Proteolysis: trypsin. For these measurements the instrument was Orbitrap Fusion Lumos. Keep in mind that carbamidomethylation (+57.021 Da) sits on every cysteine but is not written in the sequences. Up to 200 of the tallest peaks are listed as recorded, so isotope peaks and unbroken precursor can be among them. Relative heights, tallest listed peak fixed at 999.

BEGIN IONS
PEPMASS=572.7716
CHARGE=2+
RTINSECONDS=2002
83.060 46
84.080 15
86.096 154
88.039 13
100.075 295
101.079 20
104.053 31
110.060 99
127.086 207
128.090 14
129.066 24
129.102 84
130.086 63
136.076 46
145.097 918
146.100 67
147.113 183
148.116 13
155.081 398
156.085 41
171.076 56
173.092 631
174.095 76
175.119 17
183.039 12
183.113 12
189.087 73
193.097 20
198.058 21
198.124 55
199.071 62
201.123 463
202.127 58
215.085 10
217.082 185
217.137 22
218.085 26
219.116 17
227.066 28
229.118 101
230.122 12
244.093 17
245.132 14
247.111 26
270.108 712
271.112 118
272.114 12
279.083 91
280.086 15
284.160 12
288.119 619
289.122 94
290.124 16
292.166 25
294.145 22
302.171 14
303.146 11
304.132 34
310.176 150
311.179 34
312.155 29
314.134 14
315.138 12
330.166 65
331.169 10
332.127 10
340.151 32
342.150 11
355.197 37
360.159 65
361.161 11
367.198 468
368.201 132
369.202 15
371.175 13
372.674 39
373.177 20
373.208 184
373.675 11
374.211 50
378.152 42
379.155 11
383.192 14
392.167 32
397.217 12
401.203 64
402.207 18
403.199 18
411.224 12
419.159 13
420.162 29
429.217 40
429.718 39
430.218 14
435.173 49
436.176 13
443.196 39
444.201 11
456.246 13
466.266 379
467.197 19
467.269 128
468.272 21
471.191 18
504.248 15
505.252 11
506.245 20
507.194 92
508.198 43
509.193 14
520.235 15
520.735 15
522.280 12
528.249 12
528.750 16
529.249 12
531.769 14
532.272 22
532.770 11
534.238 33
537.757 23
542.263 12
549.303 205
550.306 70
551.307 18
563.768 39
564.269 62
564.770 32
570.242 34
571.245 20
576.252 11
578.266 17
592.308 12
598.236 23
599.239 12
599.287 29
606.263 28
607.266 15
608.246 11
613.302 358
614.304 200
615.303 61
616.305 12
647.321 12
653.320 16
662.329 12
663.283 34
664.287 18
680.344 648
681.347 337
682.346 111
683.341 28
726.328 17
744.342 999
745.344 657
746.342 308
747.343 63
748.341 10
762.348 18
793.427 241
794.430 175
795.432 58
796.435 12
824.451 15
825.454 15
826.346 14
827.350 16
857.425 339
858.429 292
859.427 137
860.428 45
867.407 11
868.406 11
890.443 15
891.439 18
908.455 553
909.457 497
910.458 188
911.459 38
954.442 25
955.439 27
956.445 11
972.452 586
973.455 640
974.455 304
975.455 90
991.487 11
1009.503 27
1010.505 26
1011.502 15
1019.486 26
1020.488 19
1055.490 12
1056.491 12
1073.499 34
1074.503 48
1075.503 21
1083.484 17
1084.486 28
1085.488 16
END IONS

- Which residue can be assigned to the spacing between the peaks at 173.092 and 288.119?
  Between the peaks lies a gap of 115.027, matching aspartate (D), for which the residue mass is 115.027.

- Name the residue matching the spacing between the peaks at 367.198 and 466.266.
  A difference of 99.068 is observed; it matches valine (V), residue mass 99.068.

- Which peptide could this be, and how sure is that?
  ATDIMM[+15.9949]VGYK
Reliability: 98%

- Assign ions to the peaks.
  84.08 Imm-K-NH3, 86.10 Imm-L/I, 88.04 Imm-D, 104.05 Imm-M, 129.10 y1-H2O, 130.09 y1-NH3, 136.08 Imm-Y, 145.10 a2, 146.10 a2 13C, 147.11 y1, 148.12 y1 13C, 155.08 b2-H2O, 156.09 b2-H2O 13C, 173.09 b2, 174.10 b2 13C, 189.09 internal TD-CO, 199.07 internal TD-H2O, 201.12 internal DI-CO, 202.13 internal DI-CO 13C, 217.08 internal TD, 217.14 internal IM-CO, 218.09 internal TD 13C, 219.12 internal M[+15.9949]V-CO, 229.12 internal DI, 230.12 internal DI 13C, 245.13 internal IM, 247.11 internal M[+15.9949]V, 270.11 b3-H2O, 271.11 b3-H2O 13C, 272.11 b3-H2O 13C2, 279.08 internal MM[+15.9949], 280.09 internal MM[+15.9949] 13C, 288.12 b3, 289.12 b3 13C, 290.12 b3 13C2, 292.17 y2-H2O, 304.13 internal M[+15.9949]VG, 310.18 y2, 311.18 y2 13C, 312.16 internal TDI-H2O, 330.17 internal TDI, 331.17 internal TDI 13C, 360.16 internal DIM, 361.16 internal DIM 13C, 367.20 y3, 368.20 y3 13C, 369.20 y3 13C2, 372.67 y6²⁺, 373.18 y6²⁺ 13C, 373.21 a4, 374.21 a4 13C, 378.15 internal MM[+15.9949]V, 379.16 internal MM[+15.9949]V 13C, 383.19 b4-H2O, 392.17 internal IMM[+15.9949], 397.22 y7-CH4SO²⁺, 401.20 b4, 402.21 b4 13C, 429.22 y7²⁺, 429.72 y7²⁺ 13C, 430.22 y7²⁺ 13C2, 435.17 internal MM[+15.9949]VG, 436.18 internal MM[+15.9949]VG 13C, 466.27 y4, 467.20 internal M[+15.9949]VGY, 467.27 y4 13C, 468.27 y4 13C2, 507.19 internal DIMM[+15.9949], 508.20 internal DIMM[+15.9949] 13C, 528.25 y9-H2O²⁺, 549.30 y5-CH4SO, 550.31 y5-CH4SO 13C, 551.31 y5-CH4SO 13C2, 563.77 parent-H2O²⁺, 613.30 y5, 614.30 y5 13C, 615.30 y5 13C2, 616.31 y5 13C3, 680.34 y6-CH4SO, 681.35 y6-CH4SO 13C, 682.35 y6-CH4SO 13C2, 744.34 y6, 745.34 y6 13C, 746.34 y6 13C2, 747.34 y6 13C3, 793.43 y7-CH4SO, 794.43 y7-CH4SO 13C, 795.43 y7-CH4SO 13C2, 796.44 y7-CH4SO 13C3, 857.43 y7, 858.43 y7 13C, 859.43 y7 13C2, 860.43 y7 13C3, 908.46 y8-CH4SO, 909.46 y8-CH4SO 13C, 910.46 y8-CH4SO 13C2, 911.46 y8-CH4SO 13C3, 954.44 y8-H2O, 955.44 y8-H2O 13C, 956.45 y8-H2O 13C2, 972.45 y8, 973.46 y8 13C, 974.46 y8 13C2, 975.46 y8 13C3, 1009.50 y9-CH4SO, 1010.51 y9-CH4SO 13C, 1011.50 y9-CH4SO 13C2, 1055.49 y9-H2O, 1056.49 y9-H2O 13C, 1073.50 y9

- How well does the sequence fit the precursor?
  By calculation the m/z is 572.7725, which means an error of -1.5 ppm.